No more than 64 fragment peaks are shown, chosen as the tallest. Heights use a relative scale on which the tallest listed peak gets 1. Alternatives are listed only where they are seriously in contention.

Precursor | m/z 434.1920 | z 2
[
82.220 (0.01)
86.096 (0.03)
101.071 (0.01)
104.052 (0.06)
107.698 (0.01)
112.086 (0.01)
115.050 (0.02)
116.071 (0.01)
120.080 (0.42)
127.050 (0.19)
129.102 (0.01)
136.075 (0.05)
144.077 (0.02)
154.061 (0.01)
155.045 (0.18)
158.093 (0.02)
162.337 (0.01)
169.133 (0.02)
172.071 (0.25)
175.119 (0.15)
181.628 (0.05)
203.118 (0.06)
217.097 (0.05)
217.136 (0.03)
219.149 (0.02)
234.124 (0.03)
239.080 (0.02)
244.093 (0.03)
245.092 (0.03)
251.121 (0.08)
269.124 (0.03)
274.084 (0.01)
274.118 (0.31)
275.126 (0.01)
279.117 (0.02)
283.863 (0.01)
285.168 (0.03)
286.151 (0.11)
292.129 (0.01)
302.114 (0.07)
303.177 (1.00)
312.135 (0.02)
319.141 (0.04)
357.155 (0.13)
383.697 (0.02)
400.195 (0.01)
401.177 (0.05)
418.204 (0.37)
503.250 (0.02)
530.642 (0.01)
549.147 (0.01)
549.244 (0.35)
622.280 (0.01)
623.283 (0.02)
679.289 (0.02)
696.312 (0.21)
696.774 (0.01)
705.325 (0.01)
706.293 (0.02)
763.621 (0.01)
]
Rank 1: GNFMDQR (very strong)
Modifications: none; Calculated mass: 866.3705 Da; Precursor mass error: -1.2 ppm; Explained intensity: 73%; Order taken from the database: G1-N2
What each peak is:
ion	m/z
immonium Q	101.07
immonium M	104.05
immonium R-NH3	112.09
immonium F	120.08
a2	144.08
b2-H2O	154.06
b2-NH3	155.05
y1-NH3	158.09
b2	172.07
y1	175.12
int. DQ	244.09
int. FM-CO	251.12
y4 2+	275.13
int. FM	279.12
y2-H2O	285.17
y2-NH3	286.15
b3-NH3	302.11
y2	303.18
b3	319.14
y3-H2O	400.20
y3-NH3	401.18
y3	418.20
y4	549.24
y5-NH3	679.29
y5	696.31

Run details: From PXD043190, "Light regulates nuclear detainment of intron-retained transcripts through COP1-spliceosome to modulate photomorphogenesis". Taxon: Arabidopsis thaliana. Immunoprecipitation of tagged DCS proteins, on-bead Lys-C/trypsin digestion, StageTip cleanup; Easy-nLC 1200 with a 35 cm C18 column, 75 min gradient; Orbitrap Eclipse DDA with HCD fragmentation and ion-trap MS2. Recorded for this sample: genotype: DCS1 overexpression (YFP tag); treatment: immunoprecipitation bait DCS1 (YFP tag). Peptides were generated by digestion with trypsin. Precursor fragmentation: HCD.